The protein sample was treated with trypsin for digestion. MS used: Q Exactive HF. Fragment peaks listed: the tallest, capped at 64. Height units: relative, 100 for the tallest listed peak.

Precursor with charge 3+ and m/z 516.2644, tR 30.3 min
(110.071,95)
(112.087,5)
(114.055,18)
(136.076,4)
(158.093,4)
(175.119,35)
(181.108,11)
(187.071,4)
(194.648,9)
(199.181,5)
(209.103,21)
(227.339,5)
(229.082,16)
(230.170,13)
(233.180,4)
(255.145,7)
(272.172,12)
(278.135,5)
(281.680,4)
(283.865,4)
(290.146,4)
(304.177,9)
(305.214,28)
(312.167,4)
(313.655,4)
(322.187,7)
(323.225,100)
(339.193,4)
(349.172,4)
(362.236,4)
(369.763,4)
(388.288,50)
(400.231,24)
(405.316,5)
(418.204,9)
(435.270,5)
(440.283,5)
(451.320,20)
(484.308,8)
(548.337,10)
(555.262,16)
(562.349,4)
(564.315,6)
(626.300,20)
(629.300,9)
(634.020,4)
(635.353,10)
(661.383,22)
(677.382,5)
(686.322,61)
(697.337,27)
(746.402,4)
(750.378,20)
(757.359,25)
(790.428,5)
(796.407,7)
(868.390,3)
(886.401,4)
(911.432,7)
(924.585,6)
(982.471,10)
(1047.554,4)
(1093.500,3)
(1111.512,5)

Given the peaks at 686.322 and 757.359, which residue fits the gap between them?
Observed difference: 71.037. Matching residue: alanine (A). Residue mass: 71.037.

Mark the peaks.
112.087 (immonium R-NH3), 114.055 (b1), 158.093 (y1-NH3), 175.119 (y1), 229.082 (b2), 255.145 (y2-NH3), 272.172 (y2), 305.214 (cleaved tag), 312.167 (y3-NH3), 322.187 (b3-H2O^2+), 400.231 (y4), 629.300 (y7), 661.383 (b3), 677.382 (int(DK[TMTpro]E)), 686.322 (y8), 757.359 (y9), 790.428 (b4), 868.390 (y10-H2O), 886.401 (y10)

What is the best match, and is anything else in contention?
[Acetyl]-ADK[TMTpro]EAGGGDAGPR (99%)

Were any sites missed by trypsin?
1 in total, after K3.

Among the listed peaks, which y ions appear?
y1, y2, y4, y7, y8, y9 and y10.

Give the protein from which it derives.
Heat shock 70kDa protein 12A (Predicted), isoform CRA_b (Hspa12a_predicted, A6JI71), residues 2 to 14; number of other genes with the same peptide: 1.

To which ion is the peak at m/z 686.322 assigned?
The signal at m/z 686.322 corresponds to y8, namely the last 8 residues (GGGDAGPR), charge 1+.